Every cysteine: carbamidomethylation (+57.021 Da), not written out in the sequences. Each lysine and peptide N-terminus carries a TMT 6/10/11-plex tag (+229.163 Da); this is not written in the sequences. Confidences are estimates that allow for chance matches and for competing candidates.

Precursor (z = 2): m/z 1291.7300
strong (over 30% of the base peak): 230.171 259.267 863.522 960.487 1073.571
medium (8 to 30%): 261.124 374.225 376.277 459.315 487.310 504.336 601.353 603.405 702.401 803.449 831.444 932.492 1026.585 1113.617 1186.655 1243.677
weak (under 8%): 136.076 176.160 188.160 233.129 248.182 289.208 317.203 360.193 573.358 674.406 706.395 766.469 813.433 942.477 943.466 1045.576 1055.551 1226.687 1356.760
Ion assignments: {"136.08": "imm Y", "230.17": "whole tag", "233.13": "internal YP-CO", "261.12": "internal YP", "289.21": "a_1", "317.20": "b_1", "360.19": "internal PYV", "374.23": "b_2", "376.28": "y_1", "459.32": "a_3", "487.31": "b_3", "504.34": "y_2", "573.36": "a_4", "601.35": "b_4", "603.41": "y_3", "674.41": "a_5", "702.40": "b_5", "766.47": "y_4", "803.45": "a_6", "813.43": "b_6-H2O", "831.44": "b_6", "863.52": "y_5", "932.49": "a_7", "942.48": "b_7-H2O", "943.47": "b_7-NH3", "960.49": "b_7", "1026.59": "y_6", "1045.58": "a_8", "1073.57": "b_8", "1113.62": "y_7", "1186.66": "b_9", "1243.68": "b_10", "1356.76": "b_11"}
Putative peptide: SGLNTEEILGLLSYPYVQK
Probability correct: 0.99
Modifications: only the fixed ones
Elemental formula: C113[13C]8H194N24[15N]2O35
Share of listed intensity explained: 81%
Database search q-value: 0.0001
Species: Bacillus subtilis
Measured neutral mass: 2581.445 Da
Stretches of unproven order: none

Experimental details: Sample source (organism): Bacillus subtilis PY79. Sample conditions: strain: PY79; material: mature spores; extract: high pH reversed-phase peptide fraction; fraction: 6. Enzymatic digestion was performed using trypsin. The mass spectrometer used for acquisition was Orbitrap Fusion.